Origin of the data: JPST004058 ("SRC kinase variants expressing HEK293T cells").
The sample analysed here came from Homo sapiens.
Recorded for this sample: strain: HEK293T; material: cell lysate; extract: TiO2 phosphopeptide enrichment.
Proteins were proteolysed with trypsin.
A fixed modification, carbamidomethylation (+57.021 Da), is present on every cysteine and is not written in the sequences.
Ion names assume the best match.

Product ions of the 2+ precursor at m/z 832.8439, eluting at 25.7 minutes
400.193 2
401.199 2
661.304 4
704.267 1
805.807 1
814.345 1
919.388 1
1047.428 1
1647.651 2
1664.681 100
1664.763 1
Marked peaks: 400.193 = b3+ | 661.304 = b5+ | 1047.428 = b8+ | 1664.681 = precursor+
Suggested sequence: RQDFNPCEY[Phospho]DLK
P(correct): 0.90
Chemical formula: C68H102N19O26PS | Theoretical neutral mass: 1663.6702 Da | Error: +1.8 ppm | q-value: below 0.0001 | Source protein: Tether containing UBX domain for GLUT4 (ASPSCR1, Q9BZE9) | Residues: 42-53 | Precursor neutral mass: 1663.673 Da | Residues the ladder does not order: R1-D3, F4-N5, P6-E8, Y9-K12